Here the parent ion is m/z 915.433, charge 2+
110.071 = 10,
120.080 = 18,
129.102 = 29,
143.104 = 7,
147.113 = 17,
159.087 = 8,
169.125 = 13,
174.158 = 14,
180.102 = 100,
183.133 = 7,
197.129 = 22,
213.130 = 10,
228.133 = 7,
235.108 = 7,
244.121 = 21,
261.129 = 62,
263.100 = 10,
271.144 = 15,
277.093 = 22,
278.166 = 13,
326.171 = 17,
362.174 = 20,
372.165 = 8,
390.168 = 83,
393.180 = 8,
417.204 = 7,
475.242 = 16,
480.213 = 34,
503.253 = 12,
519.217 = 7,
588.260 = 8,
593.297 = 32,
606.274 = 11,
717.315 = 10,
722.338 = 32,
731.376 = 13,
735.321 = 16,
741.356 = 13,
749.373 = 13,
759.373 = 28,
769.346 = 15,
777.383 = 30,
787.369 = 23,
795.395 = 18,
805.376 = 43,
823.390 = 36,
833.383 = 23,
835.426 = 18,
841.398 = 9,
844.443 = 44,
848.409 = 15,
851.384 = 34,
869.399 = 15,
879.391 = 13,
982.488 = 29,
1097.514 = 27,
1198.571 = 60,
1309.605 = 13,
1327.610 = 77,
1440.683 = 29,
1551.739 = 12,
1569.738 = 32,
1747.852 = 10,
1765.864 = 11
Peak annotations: F immonium = 120.080, y1-H2O = 129.102, y1 = 147.113, b2-CH4SO = 197.129, b2 = 261.129, b3-CH4SO = 326.171, a3 = 362.174, b3 = 390.168, y3 = 393.180, y4 = 480.213, b4 = 503.253, y5 = 593.297, y6 = 722.338, y7 = 835.426, y8 = 982.488, y9 = 1097.514, y10 = 1198.571, y11-H2O = 1309.605, y11 = 1327.610, y12 = 1440.683, y13-H2O = 1551.739, y13 = 1569.738
Putative peptide: LM(ox)EIETDFLEISDMK
Probability correct: 0.99
Modified residues: oxidation on M2; Formula: C79H128N16O29S2; Theoretical neutral mass: 1828.8475 Da; Share of listed intensity explained: 47%; Cleavages seen: 12 of 14; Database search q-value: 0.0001; Precursor neutral mass: 1828.851 Da

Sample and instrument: The digest was prepared with trypsin.